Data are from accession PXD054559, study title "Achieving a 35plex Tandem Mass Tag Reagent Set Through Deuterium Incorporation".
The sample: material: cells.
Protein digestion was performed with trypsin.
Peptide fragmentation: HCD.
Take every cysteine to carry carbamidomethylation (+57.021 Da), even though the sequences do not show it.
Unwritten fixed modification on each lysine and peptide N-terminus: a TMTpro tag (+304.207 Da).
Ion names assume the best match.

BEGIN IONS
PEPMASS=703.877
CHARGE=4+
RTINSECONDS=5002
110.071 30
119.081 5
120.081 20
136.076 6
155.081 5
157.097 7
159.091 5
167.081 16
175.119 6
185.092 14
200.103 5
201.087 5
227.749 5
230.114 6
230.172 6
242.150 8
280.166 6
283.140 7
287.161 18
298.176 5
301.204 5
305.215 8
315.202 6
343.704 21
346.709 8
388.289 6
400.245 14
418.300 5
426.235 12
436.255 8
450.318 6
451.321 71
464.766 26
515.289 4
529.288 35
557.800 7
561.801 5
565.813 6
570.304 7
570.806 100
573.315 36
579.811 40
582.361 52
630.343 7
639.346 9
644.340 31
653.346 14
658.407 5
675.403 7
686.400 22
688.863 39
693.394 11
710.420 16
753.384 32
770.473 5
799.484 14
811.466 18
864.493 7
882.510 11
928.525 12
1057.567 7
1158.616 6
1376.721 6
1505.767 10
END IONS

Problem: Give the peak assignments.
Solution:
y1 +K	451.321
y2 +M	582.361
y3 +Q	710.420
y4 +T	811.466
y5 +A	882.510
b1 +M	436.255
b2 +H	573.315
b2++	287.161
b3 +I	686.400
b3++	343.704
b4 +L	799.484
b4++	400.245
b5 +E	928.525
b5++	464.766
b6 +E	1057.567
b6++	529.288
b7 +T	1158.616
b7++	579.811
b8++ +F	653.346
b9 +A	1376.721
b9++	688.863
b10 +E	1505.767
b10++	753.384
y3-NH3	693.394
y5-H2O	864.493
b7-H2O++	570.806
b8-H2O++	644.340
a3	658.407
internal-PS-CO	157.097
internal-PS-H2O	167.081
internal-PS	185.092
internal-QA	200.103
internal-AE	201.087
internal-TQ	230.114
internal-LQ	242.150
internal-PSL-H2O	280.166
internal-PSL	298.176
internal-PSLQ	426.235
immonium H	110.071
immonium F	120.081
whole tag	305.215

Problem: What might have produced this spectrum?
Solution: MHILEETFAEPSLQATQMK
Certainty: 99%

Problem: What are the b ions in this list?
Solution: b1, b2, b3, b4, b5, b6, b7, b8, b9 and b10.

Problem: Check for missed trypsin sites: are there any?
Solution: None were missed.

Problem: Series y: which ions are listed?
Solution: y1, y2, y3, y4 and y5.

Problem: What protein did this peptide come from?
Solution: Myocardin-related transcription factor B (MRTFB, Q9ULH7), residues 102 to 120.